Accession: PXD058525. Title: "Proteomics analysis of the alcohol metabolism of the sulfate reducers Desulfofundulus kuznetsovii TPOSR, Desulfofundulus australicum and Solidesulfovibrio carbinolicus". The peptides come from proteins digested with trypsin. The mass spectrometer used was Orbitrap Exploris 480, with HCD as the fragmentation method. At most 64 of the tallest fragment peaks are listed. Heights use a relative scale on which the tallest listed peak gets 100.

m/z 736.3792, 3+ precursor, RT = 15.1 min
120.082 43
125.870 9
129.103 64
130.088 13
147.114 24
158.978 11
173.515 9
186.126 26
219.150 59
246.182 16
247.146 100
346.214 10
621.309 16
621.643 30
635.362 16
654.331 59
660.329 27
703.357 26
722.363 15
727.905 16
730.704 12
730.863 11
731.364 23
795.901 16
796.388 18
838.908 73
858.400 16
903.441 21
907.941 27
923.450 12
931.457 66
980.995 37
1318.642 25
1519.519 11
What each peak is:
m/z 147.11: y1 +K
m/z 246.18: y2 +V
m/z 1318.64: y11
m/z 730.86: y13²⁺ +AA
m/z 838.91: y15²⁺ +SE
m/z 931.46: y17²⁺ +GK
m/z 621.31: y17³⁺
m/z 981.00: y18²⁺ +V
m/z 654.33: y18³⁺
m/z 703.36: y19³⁺ +F
m/z 247.15: b2 +VF
m/z 346.21: b3 +V
m/z 907.94: b17²⁺
m/z 129.10: y1-H2O
m/z 130.09: y1-NH3
m/z 219.15: a2
m/z 730.70: precursor-NH3³⁺
m/z 186.13: int. GK
m/z 120.08: imm. F
m/z 621.64: y17³⁺ iso1
ID: VFVGKSEAAPGEERDQNFVK
Match confidence: 90%
Chemical formula: C97H151N27O32
Theoretical neutral mass: 2206.1018 Da
Precursor mass error: +6.3 ppm
Matched intensity: 77%
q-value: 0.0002
Observed mass: 2206.116 Da
Residues whose order the peaks leave open: G4-K5, S6-E7, P10-N17